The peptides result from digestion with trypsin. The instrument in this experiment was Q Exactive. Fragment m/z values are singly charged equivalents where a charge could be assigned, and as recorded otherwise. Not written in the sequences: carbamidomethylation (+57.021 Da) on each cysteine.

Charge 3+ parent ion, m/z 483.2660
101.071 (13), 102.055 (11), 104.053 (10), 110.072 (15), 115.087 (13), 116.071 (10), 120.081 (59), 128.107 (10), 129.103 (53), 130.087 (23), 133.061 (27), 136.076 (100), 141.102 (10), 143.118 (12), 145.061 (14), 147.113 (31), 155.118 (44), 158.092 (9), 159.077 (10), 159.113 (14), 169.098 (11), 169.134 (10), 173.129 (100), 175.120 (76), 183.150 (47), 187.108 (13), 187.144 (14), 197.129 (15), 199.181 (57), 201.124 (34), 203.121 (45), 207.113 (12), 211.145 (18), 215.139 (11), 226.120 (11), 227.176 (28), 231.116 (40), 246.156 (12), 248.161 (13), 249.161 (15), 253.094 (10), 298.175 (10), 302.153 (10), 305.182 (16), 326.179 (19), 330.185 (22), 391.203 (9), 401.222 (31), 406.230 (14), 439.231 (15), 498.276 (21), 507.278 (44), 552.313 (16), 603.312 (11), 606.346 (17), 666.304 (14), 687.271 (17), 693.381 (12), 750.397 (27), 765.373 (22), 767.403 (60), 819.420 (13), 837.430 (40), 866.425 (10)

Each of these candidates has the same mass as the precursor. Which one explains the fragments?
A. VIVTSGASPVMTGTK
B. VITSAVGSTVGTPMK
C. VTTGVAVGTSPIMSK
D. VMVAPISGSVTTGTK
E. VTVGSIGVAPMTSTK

It is D, VMVAPISGSVTTGTK. The b and y ions that match come to 4 for A, 2 for B, 2 for C, 13 for D and 3 for E.

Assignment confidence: secure
Annotation: 147.113 (y(1)) | 248.161 (y(2)) | 305.182 (y(3)) | 406.230 (y(4)) | 507.278 (y(5)) | 606.346 (y(6)) | 693.381 (y(7)) | 750.397 (y(8)) | 837.430 (y(9)) | 231.116 (b(2)) | 330.185 (b(3)) | 401.222 (b(4)) | 498.276 (b(5)) | 129.103 (y(1)-18) | 130.087 (y(1)-17) | 116.071 (y(2)-17^2) | 819.420 (y(9)-18) | 203.121 (a(2)) | 298.175 (PIS internal) | 302.153 (MVA internal) | 104.053 (immonium M)